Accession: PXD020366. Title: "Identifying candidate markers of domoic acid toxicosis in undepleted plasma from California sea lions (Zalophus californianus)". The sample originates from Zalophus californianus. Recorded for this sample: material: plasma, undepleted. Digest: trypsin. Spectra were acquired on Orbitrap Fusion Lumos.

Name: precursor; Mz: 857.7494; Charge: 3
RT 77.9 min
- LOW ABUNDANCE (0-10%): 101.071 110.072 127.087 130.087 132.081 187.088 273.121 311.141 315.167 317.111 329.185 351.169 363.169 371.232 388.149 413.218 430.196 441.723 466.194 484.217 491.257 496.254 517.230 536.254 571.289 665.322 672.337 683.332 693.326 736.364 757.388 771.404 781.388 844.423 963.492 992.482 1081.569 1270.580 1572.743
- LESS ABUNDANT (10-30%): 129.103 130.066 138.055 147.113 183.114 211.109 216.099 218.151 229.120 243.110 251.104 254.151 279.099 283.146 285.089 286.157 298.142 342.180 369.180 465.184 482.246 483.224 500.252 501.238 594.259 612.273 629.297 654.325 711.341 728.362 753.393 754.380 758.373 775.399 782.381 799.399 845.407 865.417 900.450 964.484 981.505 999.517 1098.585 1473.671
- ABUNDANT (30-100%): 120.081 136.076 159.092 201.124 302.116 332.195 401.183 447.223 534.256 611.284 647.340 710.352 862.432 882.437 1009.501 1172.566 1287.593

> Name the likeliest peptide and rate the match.
EVSANQVATVVWDYFSQLSDNAK
Estimated confidence: secure

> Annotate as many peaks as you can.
[(147.113, "y1"), (218.151, "y2"), (332.195, "y3"), (447.223, "y4"), (534.256, "y5"), (647.340, "y6"), (775.399, "y7"), (862.432, "y8"), (1009.501, "y9"), (1172.566, "y10"), (1287.593, "y11"), (1473.671, "y12"), (1572.743, "y13"), (229.120, "b2"), (501.238, "b5"), (629.297, "b6"), (728.362, "b7"), (799.399, "b8"), (900.450, "b9"), (999.517, "b10"), (1098.585, "b11"), (129.103, "y1-18"), (130.087, "y1-17"), (315.167, "y3-17"), (430.196, "y4-17"), (517.230, "y5-17"), (757.388, "y7-18"), (758.373, "y7-17"), (844.423, "y8-18"), (845.407, "y8-17"), (992.482, "y9-17"), (496.254, "y9-18(2+)"), (211.109, "b2-18"), (298.142, "b3-18"), (369.180, "b4-18"), (483.224, "b5-18"), (611.284, "b6-18"), (710.352, "b7-18"), (711.341, "b7-17"), (781.388, "b8-18"), (882.437, "b9-18"), (981.505, "b10-18"), (1081.569, "b11-17"), (201.124, "a2"), (771.404, "a8"), (216.099, "internal-SQ"), (243.110, "internal-NQ"), (251.104, "internal-DY-28"), (273.121, "internal-SAN"), (279.099, "internal-DY"), (283.146, "internal-YF-28"), (286.157, "internal-VW"), (302.116, "internal-WD"), (311.141, "internal-YF"), (317.111, "internal-SDN"), (329.185, "internal-SQL"), (342.180, "internal-NQV"), (363.169, "internal-FSQ"), (371.232, "internal-VATV"), (388.149, "internal-SDNA"), (401.183, "internal-VWD"), (413.218, "internal-ANQV"), (500.252, "internal-VVWD"), (101.071, "Q immonium"), (120.081, "F immonium"), (136.076, "Y immonium"), (159.092, "W immonium")]

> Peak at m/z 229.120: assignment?
Peak m/z 229.120 -> b2: the first 2 residues (EV), charge 1+.

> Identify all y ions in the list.
y1, y2, y3, y4, y5, y6, y7, y8, y9, y10, y11, y12 and y13.

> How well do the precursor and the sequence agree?
We calculate m/z 857.7502, so the error is -1.0 ppm.

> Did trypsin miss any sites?
None present.